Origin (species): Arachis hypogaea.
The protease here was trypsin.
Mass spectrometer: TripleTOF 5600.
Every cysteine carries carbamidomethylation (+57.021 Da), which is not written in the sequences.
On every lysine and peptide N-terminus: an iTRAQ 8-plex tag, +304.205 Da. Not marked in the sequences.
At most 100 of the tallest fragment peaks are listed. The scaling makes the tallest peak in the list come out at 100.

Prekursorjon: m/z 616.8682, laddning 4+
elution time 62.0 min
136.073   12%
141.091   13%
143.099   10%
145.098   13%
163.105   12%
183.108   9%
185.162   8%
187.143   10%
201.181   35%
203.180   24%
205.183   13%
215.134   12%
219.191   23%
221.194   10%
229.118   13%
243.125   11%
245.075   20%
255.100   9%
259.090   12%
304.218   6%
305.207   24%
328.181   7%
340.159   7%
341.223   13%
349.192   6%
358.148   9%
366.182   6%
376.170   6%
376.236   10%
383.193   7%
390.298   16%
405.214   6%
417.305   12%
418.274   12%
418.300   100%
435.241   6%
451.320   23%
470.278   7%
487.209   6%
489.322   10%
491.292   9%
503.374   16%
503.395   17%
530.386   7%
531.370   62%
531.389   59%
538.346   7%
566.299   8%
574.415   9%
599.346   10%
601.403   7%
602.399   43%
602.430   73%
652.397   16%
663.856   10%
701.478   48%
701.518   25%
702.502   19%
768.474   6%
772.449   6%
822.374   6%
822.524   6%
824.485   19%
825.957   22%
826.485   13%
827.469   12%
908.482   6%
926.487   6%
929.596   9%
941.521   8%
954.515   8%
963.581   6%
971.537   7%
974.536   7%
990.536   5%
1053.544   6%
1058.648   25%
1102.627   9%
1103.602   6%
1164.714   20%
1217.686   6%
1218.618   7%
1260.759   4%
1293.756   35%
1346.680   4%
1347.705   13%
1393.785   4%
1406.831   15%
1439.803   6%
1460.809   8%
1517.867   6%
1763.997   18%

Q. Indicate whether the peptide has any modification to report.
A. No modifications to list.

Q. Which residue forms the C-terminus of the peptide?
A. It is lysine (K).

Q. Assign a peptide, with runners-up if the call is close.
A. LLAVIDELEALRPEFK
Confidence in the match: near certain

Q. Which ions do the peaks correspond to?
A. a1 (390.298); b1 (418.300); y1 (451.320); internal EALR (470.278); internal DELE (487.209); a2 (503.395); b2 (531.389); y6-H2O 2+ (538.346); a3 (574.415); b3 (602.430); b4 (701.478); y4 (824.485); y11 2+ (825.957); b6 (929.596); y5-NH3 (963.581); b7 (1058.648); y7 (1164.714); y8 (1293.756); y9 (1406.831); y10-H2O (1517.867); y12 (1763.997)

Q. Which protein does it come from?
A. MPN domain-containing protein (Ahy_B01g055575, A0A445AWI6), residues 82 to 97; it is shared, with other genes numbering 1.

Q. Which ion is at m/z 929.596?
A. Peak m/z 929.596 -> b6: the first 6 residues (LLAVID), charge 1+.